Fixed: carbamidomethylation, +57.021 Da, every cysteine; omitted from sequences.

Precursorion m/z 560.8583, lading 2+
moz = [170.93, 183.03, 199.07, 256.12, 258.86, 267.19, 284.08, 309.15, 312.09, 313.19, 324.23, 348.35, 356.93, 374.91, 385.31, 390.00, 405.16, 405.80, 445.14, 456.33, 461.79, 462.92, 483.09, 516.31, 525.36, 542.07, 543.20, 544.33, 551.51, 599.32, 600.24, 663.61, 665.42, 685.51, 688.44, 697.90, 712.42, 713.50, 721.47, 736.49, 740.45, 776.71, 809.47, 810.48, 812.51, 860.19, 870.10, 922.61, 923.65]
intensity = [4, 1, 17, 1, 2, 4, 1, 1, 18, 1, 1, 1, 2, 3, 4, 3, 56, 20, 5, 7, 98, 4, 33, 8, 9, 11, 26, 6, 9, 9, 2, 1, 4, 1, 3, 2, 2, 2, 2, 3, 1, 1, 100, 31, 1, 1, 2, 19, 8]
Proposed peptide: VVLPIE(me)APIR
Match confidence: 0.90
Mods: methylation on E6
Molecular formula: C53H93N13O13
Explained intensity: 69%
Cleavages seen: 6 of 9
Species: Homo sapiens
Interpreted peaks: [(385.31, "y3"), (456.33, "y4"), (599.32, "y5"), (712.42, "y6"), (356.93, "y6++"), (809.47, "y7"), (405.16, "y7++"), (922.61, "y8"), (461.79, "y8++"), (199.07, "b2"), (312.09, "b3"), (665.42, "b6"), (736.49, "b7"), (600.24, "y5 iso1"), (810.48, "y7 iso1"), (923.65, "y8 iso1")]

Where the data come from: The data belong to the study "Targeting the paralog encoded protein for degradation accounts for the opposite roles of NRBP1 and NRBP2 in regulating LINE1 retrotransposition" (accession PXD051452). The biological source of the sample is Homo sapiens. Recorded for this sample: strain: MCF-7; material: cells; extract: immunoprecipitate, in-gel trypsin digest. Protease used: trypsin. Expect fragment mass errors of up to 0.5 m/z.